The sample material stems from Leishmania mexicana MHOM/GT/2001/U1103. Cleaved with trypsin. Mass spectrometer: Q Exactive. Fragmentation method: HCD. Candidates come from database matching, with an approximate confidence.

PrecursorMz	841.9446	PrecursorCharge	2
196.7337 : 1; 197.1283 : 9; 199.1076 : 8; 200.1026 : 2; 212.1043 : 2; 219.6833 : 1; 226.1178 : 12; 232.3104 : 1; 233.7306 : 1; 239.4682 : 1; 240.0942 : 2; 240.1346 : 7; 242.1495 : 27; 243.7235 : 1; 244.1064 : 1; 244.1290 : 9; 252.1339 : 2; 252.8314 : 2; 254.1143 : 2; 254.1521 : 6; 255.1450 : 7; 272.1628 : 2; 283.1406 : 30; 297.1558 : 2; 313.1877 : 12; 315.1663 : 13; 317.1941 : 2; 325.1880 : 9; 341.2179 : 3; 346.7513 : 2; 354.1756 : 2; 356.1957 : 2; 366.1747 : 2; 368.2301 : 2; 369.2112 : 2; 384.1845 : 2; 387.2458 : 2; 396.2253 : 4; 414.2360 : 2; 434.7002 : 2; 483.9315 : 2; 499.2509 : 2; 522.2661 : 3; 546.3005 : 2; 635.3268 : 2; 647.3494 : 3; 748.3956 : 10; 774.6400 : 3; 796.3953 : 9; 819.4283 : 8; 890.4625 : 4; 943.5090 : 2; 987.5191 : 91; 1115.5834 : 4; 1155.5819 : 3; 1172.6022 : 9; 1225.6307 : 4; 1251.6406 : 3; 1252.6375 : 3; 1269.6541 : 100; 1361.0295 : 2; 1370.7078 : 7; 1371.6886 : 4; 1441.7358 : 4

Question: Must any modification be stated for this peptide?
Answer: None.

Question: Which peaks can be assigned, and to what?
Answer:
y3 +AAR 317.1941
y5 +TQ 546.3005
y6 +T 647.3494
y7 +T 748.3956
y8 +A 819.4283
y9 +A 890.4625
y10 +P 987.5191
y11 +Q 1115.5834
y12 +G 1172.6022
y13 +P 1269.6541
y13++ 635.3268
y14 +T 1370.7078
y15 +A 1441.7358
b3 +AAV 242.1495
b4 +A 313.1877
b5 +T 414.2360
y12-NH3 1155.5819
y13-H2O 1251.6406
y13-NH3 1252.6375
b5-H2O 396.2253
int. TP 199.1076
int. QA 200.1026
int. QP 226.1178
int. PAA 240.1346
int. AAT 244.1290
int. VAT-H2O 254.1521
int. VAT 272.1628
int. PGQ 283.1406
int. QPA 297.1558
int. GQPA 354.1756
int. VATP 369.2112
int. PGQPAA 522.2661

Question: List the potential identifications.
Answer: AAVATPGQPAATTTQAAR
Conf.: very high, 99%
Other contenders: none

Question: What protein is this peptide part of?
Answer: Uncharacterized protein (LMXM_33_2250, E9B511), residues 972 to 989.

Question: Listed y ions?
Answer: y3, y5, y6, y7, y8, y9, y10, y11, y12, y13, y14 and y15.